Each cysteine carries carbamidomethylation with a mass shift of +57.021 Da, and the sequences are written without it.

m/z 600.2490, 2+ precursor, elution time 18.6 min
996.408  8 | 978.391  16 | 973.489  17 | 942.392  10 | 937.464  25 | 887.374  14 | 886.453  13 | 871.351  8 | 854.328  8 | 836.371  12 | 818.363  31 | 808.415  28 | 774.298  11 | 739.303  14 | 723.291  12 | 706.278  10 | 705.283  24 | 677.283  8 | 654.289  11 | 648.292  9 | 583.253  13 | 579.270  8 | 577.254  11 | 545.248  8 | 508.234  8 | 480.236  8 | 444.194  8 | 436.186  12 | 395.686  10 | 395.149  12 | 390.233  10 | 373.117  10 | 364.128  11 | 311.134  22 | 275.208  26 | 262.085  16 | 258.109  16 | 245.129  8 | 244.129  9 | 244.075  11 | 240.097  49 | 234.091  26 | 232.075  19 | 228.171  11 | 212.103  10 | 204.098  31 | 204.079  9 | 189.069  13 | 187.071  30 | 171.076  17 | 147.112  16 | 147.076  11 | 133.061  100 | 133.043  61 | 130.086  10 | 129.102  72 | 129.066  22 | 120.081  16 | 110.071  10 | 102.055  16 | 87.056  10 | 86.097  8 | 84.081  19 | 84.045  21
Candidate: EQAPHCICAN
Reliability: almost certain, 99%
Monoisotopic mass: 1198.4859 Da
Precursor error: -2.1 ppm
Explained intensity: 54%
Backbone bonds with an ion: 7 of 9
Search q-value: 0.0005
From protein: Alpha-2-macroglobulin (A2M, P01023)
Protein positions: 842-851
Protein's organism: Homo sapiens
Specificity: one end was not made by the enzyme
Fragment annotation: {"133.061": "y1", "133.043": "immonium C(cam)", "240.097": "b2-H2O", "204.098": "y2", "818.363": "b7-H2O", "187.071": "y2-NH3", "705.283": "b6-H2O", "311.134": "b3-H2O", "84.045": "immonium E-H2O", "232.075": "int CA", "978.391": "b8-H2O", "102.055": "a1", "258.109": "b2", "739.303": "int PHCICA", "723.291": "b6", "436.186": "y7^2", "836.371": "b7", "395.149": "int PHC", "364.128": "y3", "774.298": "y6", "110.071": "immonium H", "87.056": "immonium N", "942.392": "y8", "204.079": "int CA-CO", "996.408": "b8", "508.234": "int PHCI", "86.097": "immonium L/I", "871.351": "y7", "545.248": "b5-H2O", "854.328": "y7-NH3"}

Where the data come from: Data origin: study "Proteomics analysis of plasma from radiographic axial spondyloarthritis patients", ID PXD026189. The origin of the sample is Homo sapiens. Experimental condition: material: depleted plasma; treatment: adalimumab; clinical group: axial spondyloarthritis, non-responder. The protease here was trypsin. The measurements were made on Q Exactive HF.